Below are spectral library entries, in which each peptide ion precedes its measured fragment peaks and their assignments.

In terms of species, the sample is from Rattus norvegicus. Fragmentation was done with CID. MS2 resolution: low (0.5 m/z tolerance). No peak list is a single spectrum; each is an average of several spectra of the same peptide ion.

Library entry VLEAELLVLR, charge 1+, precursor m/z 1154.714
409.20: 3
413.30: 4
425.10: 9
427.20: 5
437.00: 6
443.20: 4
481.00: 6
497.30: 4
498.30: 4
500.40: 4
508.30: 4
511.30: 4
524.20: 7
526.20: 7
538.10: 8
542.30: 7
550.20: 4
556.30: 7
566.20: 3
596.40: 4
610.30: 11
611.30: 4
613.50: 60 <y(5)>
614.30: 15
624.40: 4
625.30: 4
637.10: 13
638.30: 4
639.00: 6
641.30: 4
655.30: 27 <b(6)>
656.00: 7
669.30: 6
679.30: 3
723.20: 8
724.40: 4
738.30: 5
740.00: 5
750.30: 6
754.30: 14
755.40: 4
768.20: 31
769.40: 8
813.50: 100 <y(7)>
814.50: 33 <y(7) 13C>
849.30: 4
867.00: 15
868.20: 7
881.20: 4
942.60: 7
980.20: 4
1055.60: 3
1111.80: 3
1112.60: 4
1116.50: 37
1117.10: 36
1119.70: 9
1120.70: 4
1133.50: 4
1134.90: 8
1135.90: 7
1136.60: 22
1137.70: 18
1138.60: 5
How sure: high

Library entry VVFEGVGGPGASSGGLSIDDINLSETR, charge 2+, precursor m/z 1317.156
492.30: 31 <y(4)>
605.40: 14 <y(5)>
631.30: 11 <b(6)>
719.40: 67 <y(6)>
720.40: 17 <y(6) 13C>
745.40: 11 <b(8)>
832.40: 33 <y(7)>
947.50: 40 <y(8)>
948.50: 15 <y(8) 13C>
952.50: 22 <b(11)-H2O>
970.40: 22 <b(11)>
1002.20: 25 <y(21)^2+>
1039.40: 13 <b(12)-H2O>
1057.50: 12 <b(12)>
1062.50: 84 <y(9)>
1063.50: 31 <y(9) 13C>
1080.20: 49 <y(23)^2+>
1081.10: 12
1126.60: 12
1144.70: 26 <y(24)^2+>
1145.40: 17
1175.50: 27 <y(10)>
1176.60: 14 <y(10) 13C>
1209.20: 18 <y(25)-H2O^2+>
1209.90: 11
1218.30: 80 <y(25)^2+>
1219.10: 21
1224.20: 13
1262.50: 100 <y(11)>
1263.60: 51 <y(11) 13C>
1264.60: 13
1290.60: 14
1299.80: 54
1300.30: 19
1353.60: 22 <b(16)-H2O>
1354.60: 12 <b(16)-H2O 13C>
1371.60: 28 <b(16)>
1372.60: 16 <b(16) 13C>
1388.60: 15
1432.60: 19 <y(13)>
1489.60: 45 <y(14)>
1490.70: 23 <y(14) 13C>
1553.70: 20 <b(18)-H2O>
1554.60: 14 <b(18)-H2O 13C>
1571.60: 20 <b(18)>
1572.70: 13 <b(18) 13C>
1576.70: 38 <y(15)>
1577.70: 24 <y(15) 13C>
1663.70: 70 <y(16)>
1664.70: 47 <y(16) 13C>
1665.70: 11
1686.60: 13
1687.70: 11
1734.70: 16 <y(17)>
1801.70: 15 <b(20)>
1888.80: 64 <y(19)>
1889.90: 52 <y(19) 13C>
1890.90: 15
1896.90: 16 <b(21)-H2O>
1897.80: 12 <b(21)-H2O 13C>
1914.80: 33 <b(21)>
1915.80: 28 <b(21) 13C>
1945.90: 47 <y(20)>
1946.90: 35 <y(20) 13C>
How sure: high

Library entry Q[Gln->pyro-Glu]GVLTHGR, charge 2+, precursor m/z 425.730
175.30: 9
185.30: 5
215.20: 5
227.10: 6
232.10: 36 <y(2)>
233.30: 5
235.70: 14 <y(4)^2+>
240.20: 5 <a(3)>
252.90: 4
283.70: 5
292.20: 20 <y(5)^2+>
311.30: 6
331.10: 4
332.20: 4
333.10: 4
341.40: 13
347.40: 9
352.70: 8
353.10: 6
360.50: 3
362.20: 6
366.90: 9
367.90: 8
369.20: 93 <y(3)>
370.30: 12
373.40: 4
377.40: 4
380.40: 7
381.20: 11 <b(4)>
382.20: 4 <b(4) 13C>
388.50: 5
390.10: 6
391.40: 5
392.30: 4
393.50: 6
394.90: 26
395.80: 8
396.80: 4
398.40: 7
399.00: 4
402.40: 7
403.40: 14
404.10: 14
404.60: 4
406.50: 19
408.00: 38
409.20: 11
410.70: 9
411.20: 13
415.50: 30
416.70: 100 <parent-H2O^2+>
417.90: 17
436.10: 4
464.30: 13 <b(5)-H2O>
470.20: 95 <y(4)>
471.30: 20 <y(4) 13C>
482.20: 18 <b(5)>
483.40: 4 <b(5) 13C>
579.30: 5
580.50: 4
583.40: 12 <y(5)>
591.40: 5
601.30: 7 <b(6)-H2O>
619.30: 15 <b(6)>
How sure: high

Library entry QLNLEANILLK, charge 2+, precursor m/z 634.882
242.10: 1
260.20: 2 <y(2)>
339.10: 5 <b(3)-NH3>
340.30: 1
373.40: 3 <y(3)>
424.00: 3
452.10: 5
453.30: 1
469.30: 1
486.30: 2
506.40: 1
514.50: 1
564.30: 2
580.70: 1
581.20: 4 <b(5)-NH3>
582.30: 4
598.70: 2
599.50: 2
600.40: 4 <y(5)>
601.60: 1 <y(5) 13C>
607.80: 1
608.50: 2
613.10: 1
616.40: 2
617.50: 9
618.50: 2
623.30: 1
626.10: 100 <parent-H2O^2+>
627.20: 2
671.40: 10 <y(6)>
672.50: 3 <y(6) 13C>
800.50: 13 <y(7)>
801.50: 4 <y(7) 13C>
812.00: 1
850.30: 1
879.30: 4
880.40: 1
913.60: 3 <y(8)>
975.40: 1
992.20: 4
993.20: 2
1027.60: 5 <y(9)>
1028.50: 2 <y(9) 13C>
1105.50: 2 <b(10)-NH3>
How sure: high

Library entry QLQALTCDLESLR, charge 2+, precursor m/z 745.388
352.80: 15
353.20: 20 <b(3)-NH3>
375.20: 6 <y(3)>
424.10: 32 <b(4)-NH3>
424.80: 8
441.30: 8 <b(4)>
481.70: 4
504.20: 6 <y(4)>
509.10: 4
536.80: 7
537.50: 7
554.10: 7
593.50: 5
617.50: 7 <y(5)>
618.50: 4
620.90: 6
638.20: 8
642.50: 8
643.70: 7
648.60: 15
649.40: 7
672.00: 14
682.40: 8
719.20: 6
725.60: 5
727.60: 17
728.40: 23
729.30: 6
732.10: 6
735.10: 4
736.70: 100 <parent-H2O^2+>
737.50: 29
741.60: 5
787.80: 6
791.00: 7
825.70: 5
835.40: 29 <y(7)>
836.40: 14 <y(7) 13C>
837.20: 9
855.40: 5 <b(8)-H2O>
857.10: 7
869.40: 14
879.10: 7
918.10: 6
936.40: 64 <y(8)>
937.30: 25 <y(8) 13C>
938.50: 7
942.80: 4
945.90: 7
965.60: 5
969.10: 9
986.70: 4
1002.10: 5
1007.50: 5
1008.10: 5
1049.40: 20 <y(9)>
1050.60: 4 <y(9) 13C>
1096.50: 5
1120.60: 11 <y(10)>
1121.50: 10
1122.50: 4
1232.30: 6
1248.60: 14 <y(11)>
1249.60: 9 <y(11) 13C>
How sure: high

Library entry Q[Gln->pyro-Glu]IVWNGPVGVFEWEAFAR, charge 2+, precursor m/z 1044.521
393.20: 14 <y(3)>
464.30: 19 <y(4)>
510.30: 10 <b(4)>
593.30: 23 <y(5)>
681.30: 22 <b(6)>
734.50: 11
779.40: 34 <y(6)>
780.40: 10 <y(6) 13C>
790.10: 16 <y(14)^2+>
859.50: 11 <b(8)-H2O>
860.40: 13 <b(8)-NH3>
874.30: 26
877.20: 40 <b(8)>
878.30: 18 <b(8) 13C>
883.10: 100 <y(15)^2+>
908.40: 33 <y(7)>
909.50: 10 <y(7) 13C>
923.90: 17
932.60: 41 <y(16)^2+>
934.20: 18 <b(9)>
991.40: 13
999.90: 10
1005.30: 15
1006.30: 9
1008.60: 14
1009.50: 17
1012.10: 9
1015.50: 18 <b(10)-H2O>
1016.40: 30 <b(10)-NH3>
1017.40: 19 <b(10)-NH3 13C>
1020.40: 16
1021.30: 13
1022.20: 21
1023.80: 54
1025.70: 15
1026.40: 26
1027.50: 23
1028.40: 12
1154.50: 12 <y(9)>
1157.40: 10
1180.40: 16 <b(11)>
1181.30: 9 <b(11) 13C>
1193.60: 9
1211.50: 90 <y(10)>
1212.60: 34 <y(10) 13C>
1213.50: 9
1309.30: 13
1310.40: 10
1407.60: 28 <y(12)>
1408.70: 13 <y(12) 13C>
1464.60: 41 <y(13)>
1465.70: 20 <y(13) 13C>
1495.40: 15
1496.40: 10
1578.70: 17 <y(14)>
1579.70: 11 <y(14) 13C>
1624.50: 13 <b(14)>
1625.50: 9 <b(14) 13C>
1695.40: 18
1696.50: 13
1842.60: 25 <b(16)>
1843.60: 18 <b(16) 13C>
1913.50: 20
1914.60: 16
How sure: high